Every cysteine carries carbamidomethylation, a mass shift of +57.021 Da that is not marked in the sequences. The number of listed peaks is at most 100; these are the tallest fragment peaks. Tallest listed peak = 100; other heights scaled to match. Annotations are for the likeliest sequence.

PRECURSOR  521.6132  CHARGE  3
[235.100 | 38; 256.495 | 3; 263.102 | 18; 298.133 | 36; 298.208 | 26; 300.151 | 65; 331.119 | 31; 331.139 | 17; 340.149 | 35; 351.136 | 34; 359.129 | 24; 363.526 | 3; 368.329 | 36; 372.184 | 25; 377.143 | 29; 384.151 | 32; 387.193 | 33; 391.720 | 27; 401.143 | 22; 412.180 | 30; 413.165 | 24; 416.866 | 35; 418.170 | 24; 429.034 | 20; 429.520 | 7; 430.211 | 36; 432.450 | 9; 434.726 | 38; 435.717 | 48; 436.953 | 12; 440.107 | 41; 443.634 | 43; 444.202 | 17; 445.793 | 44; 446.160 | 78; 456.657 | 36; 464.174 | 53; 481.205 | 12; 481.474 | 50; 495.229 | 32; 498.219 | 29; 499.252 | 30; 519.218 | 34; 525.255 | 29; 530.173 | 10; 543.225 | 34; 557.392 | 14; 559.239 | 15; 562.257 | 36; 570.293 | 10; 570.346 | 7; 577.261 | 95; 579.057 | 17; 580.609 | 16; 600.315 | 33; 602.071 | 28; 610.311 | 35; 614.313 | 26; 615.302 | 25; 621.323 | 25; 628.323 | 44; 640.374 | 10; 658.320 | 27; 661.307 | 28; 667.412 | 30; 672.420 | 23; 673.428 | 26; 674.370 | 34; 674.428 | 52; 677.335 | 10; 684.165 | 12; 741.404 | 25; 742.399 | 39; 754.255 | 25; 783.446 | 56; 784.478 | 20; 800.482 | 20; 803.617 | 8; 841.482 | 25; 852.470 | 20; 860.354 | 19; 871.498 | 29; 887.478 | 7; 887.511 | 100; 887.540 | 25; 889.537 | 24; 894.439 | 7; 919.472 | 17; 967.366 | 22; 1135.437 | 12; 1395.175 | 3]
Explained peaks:
557.39,y5
672.42,y6 +D
800.48,y7 +Q
887.51,y8 +S
263.10,b2 +DF
464.17,b4 +SN
577.26,b5 +L
783.45,y7-NH3
446.16,b4-H2O
559.24,b5-H2O
658.32,b6-H2O
Top candidate: DFSNLVSQDIALLK - 0.98
Mods: none | Error: -11.1 ppm | Matched intensity: 19% | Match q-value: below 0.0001

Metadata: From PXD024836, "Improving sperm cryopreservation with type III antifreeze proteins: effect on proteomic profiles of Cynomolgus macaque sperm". Experimental condition: organism: Macaca fascicularis; material: sperm. Protein cleavage by trypsin. The measurements were made on timsTOF Pro.